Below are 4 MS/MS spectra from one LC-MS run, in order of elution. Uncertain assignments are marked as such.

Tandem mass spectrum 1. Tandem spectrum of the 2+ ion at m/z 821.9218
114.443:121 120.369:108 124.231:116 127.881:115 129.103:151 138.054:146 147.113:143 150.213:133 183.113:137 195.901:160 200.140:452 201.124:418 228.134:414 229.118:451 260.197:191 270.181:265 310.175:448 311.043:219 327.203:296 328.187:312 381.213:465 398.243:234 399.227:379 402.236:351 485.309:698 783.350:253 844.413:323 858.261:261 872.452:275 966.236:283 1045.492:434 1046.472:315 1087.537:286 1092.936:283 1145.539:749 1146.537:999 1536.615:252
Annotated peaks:
147.113 y1 +K
260.197 y2 +L
485.309 y5 +GPA
872.452 y9
1145.539 y12 +TGD
229.118 b2 +Q[+0.9840]V
328.187 b3 +V
399.227 b4 +A
129.103 y1-H2O
310.175 b3-H2O
381.213 b4-H2O
201.124 a2
270.181 internal VVA
1146.537 y12 13C
Hits:
* Q[+0.9840]VVAVTGDGTNDGPALK	75%
* QVVAVTGDGTN[+0.9840]DGPALK	10%

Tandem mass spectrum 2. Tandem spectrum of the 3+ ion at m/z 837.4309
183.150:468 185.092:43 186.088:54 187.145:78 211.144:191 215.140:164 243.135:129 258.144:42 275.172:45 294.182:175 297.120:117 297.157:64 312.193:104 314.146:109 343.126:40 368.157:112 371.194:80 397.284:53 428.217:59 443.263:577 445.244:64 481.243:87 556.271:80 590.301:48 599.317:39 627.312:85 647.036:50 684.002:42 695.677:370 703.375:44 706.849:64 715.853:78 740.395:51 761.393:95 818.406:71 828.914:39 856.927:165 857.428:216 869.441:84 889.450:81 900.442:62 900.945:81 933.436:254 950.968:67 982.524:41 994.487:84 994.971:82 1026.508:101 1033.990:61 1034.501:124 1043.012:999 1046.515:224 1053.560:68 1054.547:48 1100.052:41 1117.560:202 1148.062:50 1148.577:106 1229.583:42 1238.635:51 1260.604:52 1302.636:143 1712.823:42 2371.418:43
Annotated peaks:
761.393 y7
889.450 y8 +Q
1026.508 y9 +H
1260.604 y11 +AY
1712.823 y15
856.927 y15²⁺
900.442 y16²⁺ +S
950.968 y17²⁺ +T
994.487 y18²⁺ +S
1043.012 y19²⁺ +P
1148.062 y21²⁺ +PI
215.140 b2 +LT
312.193 b3 +P
1033.990 y19-H2O²⁺
1034.501 y19-NH3²⁺
294.182 b3-H2O
187.145 a2
857.428 y15²⁺ 13C
900.945 y16²⁺ 13C
Hits:
* LTPIPSTSPNLQAYHQGNTQVSR as its M+1 isotope	70%

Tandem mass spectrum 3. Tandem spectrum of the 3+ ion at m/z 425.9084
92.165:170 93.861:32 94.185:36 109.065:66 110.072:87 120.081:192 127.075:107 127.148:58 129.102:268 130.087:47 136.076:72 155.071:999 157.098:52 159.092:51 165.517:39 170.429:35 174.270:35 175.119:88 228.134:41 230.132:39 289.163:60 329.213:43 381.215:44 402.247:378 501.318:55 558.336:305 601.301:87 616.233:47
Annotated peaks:
175.119 y1 +R
289.163 y2 +N
402.247 y3 +L
501.318 y4 +V
558.336 y5 +G
381.215 b4-H2O
601.301 b6-H2O
157.098 a2
136.076 Imm-Y
Hits:
* SPLTYGVGVLNR	90%

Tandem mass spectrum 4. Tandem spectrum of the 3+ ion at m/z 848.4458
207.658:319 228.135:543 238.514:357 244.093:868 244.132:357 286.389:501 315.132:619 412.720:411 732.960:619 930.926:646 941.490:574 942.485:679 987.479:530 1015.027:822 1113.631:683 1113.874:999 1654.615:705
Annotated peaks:
941.490 y16²⁺
1015.027 y17²⁺ +F
244.093 b2 +NE
315.132 b3 +A
Hits:
* NEAVVFPEEPEVSEDLKDLILR as its M+2 isotope	60%

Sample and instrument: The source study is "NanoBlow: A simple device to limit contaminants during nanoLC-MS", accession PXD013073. The sample was sourced from Mus musculus. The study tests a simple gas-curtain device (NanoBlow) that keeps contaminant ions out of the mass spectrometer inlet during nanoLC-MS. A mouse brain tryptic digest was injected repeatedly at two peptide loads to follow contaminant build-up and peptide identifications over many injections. The sample: material: brain tryptic digest; dose: 100 ng peptide injected. Digestion enzyme: trypsin. MS2 spectra: HCD, acquired on Q Exactive.